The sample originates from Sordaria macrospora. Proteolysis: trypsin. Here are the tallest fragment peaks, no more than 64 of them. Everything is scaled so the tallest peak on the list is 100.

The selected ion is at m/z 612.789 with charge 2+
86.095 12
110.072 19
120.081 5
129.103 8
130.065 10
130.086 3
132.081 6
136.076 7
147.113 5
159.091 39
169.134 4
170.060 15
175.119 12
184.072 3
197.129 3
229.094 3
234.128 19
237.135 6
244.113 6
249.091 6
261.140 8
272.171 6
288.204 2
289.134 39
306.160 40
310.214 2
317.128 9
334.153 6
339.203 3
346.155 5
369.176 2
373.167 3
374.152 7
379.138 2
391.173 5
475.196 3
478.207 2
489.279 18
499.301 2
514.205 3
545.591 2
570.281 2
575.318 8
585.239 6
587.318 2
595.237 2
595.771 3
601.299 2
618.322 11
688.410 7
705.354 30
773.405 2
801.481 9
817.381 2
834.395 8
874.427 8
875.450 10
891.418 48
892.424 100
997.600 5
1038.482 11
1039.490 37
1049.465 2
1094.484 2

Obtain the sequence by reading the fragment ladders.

The neutral mass of the precursor (m/z 612.789, 2+) is 1223.563 Da.

Reading from the C-terminal end, the y series starts at water plus a proton (19.018):
y1 175.119: +156.101 = R
y2 288.204: +113.085 = L/I
y4 489.279: +201.075 = a gap (could be N + S, in either order)
y5 618.322: +129.043 = E
y6 705.354: +87.032 = S
y7 834.395: +129.041 = E
y8 891.418: +57.023 = G
y9 1038.482: +147.064 = F
Delta (MH+ - last y): 186.09 = W

In the b series, reading runs from the N-terminus and begins at a proton (1.007):
b2 334.153: +333.146 = a gap (could be F + W, in either order)
b3 391.173: +57.020 = G

That gives WFGESE[201.075]LR; these steps do not settle the rest. Read L as L or I.

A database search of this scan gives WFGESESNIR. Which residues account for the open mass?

201.075: SN, 201.075 by calculation
The peptide's calculated mass is 1223.557 Da.

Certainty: 0.99
Marked peaks:
| m/z | ion |
|---|---|
| 175.119 | y1 |
| 288.204 | y2 |
| 489.279 | y4 |
| 618.322 | y5 |
| 705.354 | y6 |
| 834.395 | y7 |
| 891.418 | y8 |
| 1038.482 | y9 |
| 334.153 | b2 |
| 391.173 | b3 |
| 601.299 | y5-NH3 |
| 373.167 | b3-H2O |
| 306.160 | a2 |
| 86.095 | imm(L/I) |
| 120.081 | imm(F) |
| 159.091 | imm(W) |